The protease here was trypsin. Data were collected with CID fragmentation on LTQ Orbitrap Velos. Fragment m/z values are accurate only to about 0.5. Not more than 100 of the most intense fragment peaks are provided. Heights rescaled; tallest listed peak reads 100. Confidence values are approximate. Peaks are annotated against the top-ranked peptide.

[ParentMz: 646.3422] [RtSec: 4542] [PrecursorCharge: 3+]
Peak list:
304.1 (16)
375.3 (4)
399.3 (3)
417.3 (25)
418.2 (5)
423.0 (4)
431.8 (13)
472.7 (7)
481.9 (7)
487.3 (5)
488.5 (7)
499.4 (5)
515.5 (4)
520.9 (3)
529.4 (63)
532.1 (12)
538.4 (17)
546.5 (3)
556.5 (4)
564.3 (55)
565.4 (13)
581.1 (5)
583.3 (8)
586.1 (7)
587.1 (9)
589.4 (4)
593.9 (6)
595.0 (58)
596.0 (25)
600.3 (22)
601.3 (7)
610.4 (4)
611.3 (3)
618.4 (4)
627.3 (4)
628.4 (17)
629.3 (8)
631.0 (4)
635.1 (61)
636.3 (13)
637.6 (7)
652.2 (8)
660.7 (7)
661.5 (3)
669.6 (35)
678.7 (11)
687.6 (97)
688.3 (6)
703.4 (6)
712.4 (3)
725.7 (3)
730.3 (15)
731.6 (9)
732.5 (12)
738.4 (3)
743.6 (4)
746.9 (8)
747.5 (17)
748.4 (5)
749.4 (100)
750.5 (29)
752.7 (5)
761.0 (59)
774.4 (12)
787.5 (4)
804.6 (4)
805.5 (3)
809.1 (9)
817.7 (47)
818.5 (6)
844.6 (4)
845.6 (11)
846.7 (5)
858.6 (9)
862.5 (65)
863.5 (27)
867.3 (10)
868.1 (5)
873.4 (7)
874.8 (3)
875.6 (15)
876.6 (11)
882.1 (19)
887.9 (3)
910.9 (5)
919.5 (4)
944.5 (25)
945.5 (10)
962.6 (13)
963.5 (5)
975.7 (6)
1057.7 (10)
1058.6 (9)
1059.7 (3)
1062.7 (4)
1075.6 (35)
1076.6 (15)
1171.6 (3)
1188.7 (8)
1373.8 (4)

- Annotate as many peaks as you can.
  304.1 (y2 +ER), 417.3 (y3 +L), 564.3 (y4 +F), 749.4 (y6 +NA), 862.5 (y7 +I), 431.8 (y7++), 975.7 (y8 +L), 1062.7 (y9 +S), 532.1 (y9++), 669.6 (y12++ +FGA), 919.5 (y17++), 487.3 (b5), 600.3 (b6 +L), 747.5 (b7 +F), 804.6 (b8 +G), 875.6 (b9 +A), 962.6 (b10 +S), 481.9 (b10++), 1075.6 (b11 +L), 538.4 (b11++), 1188.7 (b12 +I), 595.0 (b12++), 652.2 (b13++ +N), 1373.8 (b14 +A), 687.6 (b14++), 761.0 (b15++ +F), 817.7 (b16++ +L), 882.1 (b17++ +E), 399.3 (y3-H2O), 732.5 (y6-NH3), 844.6 (y7-H2O), 587.1 (y11-H2O++), 583.3 (b6-NH3), 944.5 (b10-H2O), 529.4 (b11-H2O++), 1171.6 (b12-NH3), 418.2 (y3 13C), 565.4 (y4 13C), 601.3 (b6 13C), 748.4 (b7 13C), 750.5 (y6 13C), 863.5 (y7 13C), 945.5 (b10-H2O 13C), 963.5 (b10 13C), 1076.6 (b11 13C)

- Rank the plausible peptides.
  VSDANLFGASLINAFLER
ID confidence: very high, 99%
Alternatives: none

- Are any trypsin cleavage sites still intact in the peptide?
  Missed sites: 0.